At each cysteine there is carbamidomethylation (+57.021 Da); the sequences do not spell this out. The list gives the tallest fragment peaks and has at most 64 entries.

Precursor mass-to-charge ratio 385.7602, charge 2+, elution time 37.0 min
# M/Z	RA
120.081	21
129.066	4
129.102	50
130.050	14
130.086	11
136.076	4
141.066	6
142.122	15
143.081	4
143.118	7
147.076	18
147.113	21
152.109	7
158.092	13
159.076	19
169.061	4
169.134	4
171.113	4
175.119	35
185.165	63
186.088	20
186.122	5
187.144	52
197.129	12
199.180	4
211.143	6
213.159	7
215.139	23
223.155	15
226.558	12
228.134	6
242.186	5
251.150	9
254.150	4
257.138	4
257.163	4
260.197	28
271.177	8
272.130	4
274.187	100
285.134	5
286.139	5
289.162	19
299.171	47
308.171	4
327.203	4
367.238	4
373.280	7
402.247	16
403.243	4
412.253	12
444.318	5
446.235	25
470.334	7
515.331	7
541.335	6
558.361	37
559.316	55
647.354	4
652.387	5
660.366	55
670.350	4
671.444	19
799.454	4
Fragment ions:
147.113	y1
260.197	y2
373.280	y3
444.318	y4
558.361	y5
671.444	y6
213.159	b2
327.203	b3
129.102	y1-18
130.086	y1-17
242.186	y2-18
541.335	y5-17
185.165	a2
299.171	internal INA
412.253	internal INAI
Sequence: VINAIIK, high, 99%
Elemental formula: C36H67N9O9
Theoretical neutral mass: 769.5062 Da
Error: -0.4 ppm
Share of listed intensity explained: 32%
Bond coverage: 6 of 6
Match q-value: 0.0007
Protein match: cysteine-S-conjugate beta-lyase (Ferpe_0257, H9UA60)
Position in protein: 51-57
Protein's organism: Fervidobacterium pennivorans
Precursor neutral mass: 769.506 Da
Order not shown by the fragments: none

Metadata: Sample source (organism): Fervidobacterium pennivorans DSM 9078. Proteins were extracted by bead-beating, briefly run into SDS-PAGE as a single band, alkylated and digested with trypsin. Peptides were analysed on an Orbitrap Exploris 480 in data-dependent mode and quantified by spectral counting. Conditions of this sample: strain: DSM 9078; genome: CP003260. The digesting enzyme was trypsin. The instrument in this experiment was Orbitrap Exploris 480.